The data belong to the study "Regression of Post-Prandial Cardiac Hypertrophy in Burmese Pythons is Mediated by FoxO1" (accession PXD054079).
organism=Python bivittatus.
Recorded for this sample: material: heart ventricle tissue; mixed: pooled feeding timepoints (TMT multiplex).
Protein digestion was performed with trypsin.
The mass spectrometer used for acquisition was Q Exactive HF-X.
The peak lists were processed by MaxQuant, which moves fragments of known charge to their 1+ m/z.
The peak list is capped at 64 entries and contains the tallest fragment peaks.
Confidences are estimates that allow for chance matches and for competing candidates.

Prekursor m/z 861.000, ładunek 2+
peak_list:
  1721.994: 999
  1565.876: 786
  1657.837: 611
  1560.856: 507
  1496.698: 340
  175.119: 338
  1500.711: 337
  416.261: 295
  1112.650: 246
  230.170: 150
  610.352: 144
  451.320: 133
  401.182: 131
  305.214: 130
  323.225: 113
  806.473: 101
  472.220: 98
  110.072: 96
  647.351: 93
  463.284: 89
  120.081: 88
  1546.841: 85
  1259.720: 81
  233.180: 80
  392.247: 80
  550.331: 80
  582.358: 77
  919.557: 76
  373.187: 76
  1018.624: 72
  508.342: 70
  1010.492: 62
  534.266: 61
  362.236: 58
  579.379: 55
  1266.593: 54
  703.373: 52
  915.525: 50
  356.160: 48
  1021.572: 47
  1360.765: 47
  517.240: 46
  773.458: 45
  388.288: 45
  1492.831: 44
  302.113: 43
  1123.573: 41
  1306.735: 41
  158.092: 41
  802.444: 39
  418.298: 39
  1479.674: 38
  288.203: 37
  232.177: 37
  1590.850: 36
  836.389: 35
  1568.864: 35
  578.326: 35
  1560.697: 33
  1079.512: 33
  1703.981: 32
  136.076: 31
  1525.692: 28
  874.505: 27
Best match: (+304.21)-GTFPVLVATDVAAR
Certainty: very strong, 99%
Mods: a TMTpro tag on the N-terminus | Share of listed intensity explained: 21% | Cleavages seen: 8 of 13 | Protein match: ATP-dependent RNA helicase DDX42 (DDX42, A0A9F2R228) | Location: 546-559 | Taxon: Python bivittatus | Observed mass: 1719.985 Da | Residues whose order the peaks leave open: P4-V5, A8-D10, V11-A13
Annotation:
  175.119 y1
  416.261 y4
  610.352 b3
  305.214 tag ion
  806.473 b5
  463.284 b2
  120.081 Imm-F
  582.358 a3
  919.557 b6
  1018.624 b7
  362.236 b1
  703.373 y7
  915.525 y9
  158.092 y1-NH3
  802.444 y8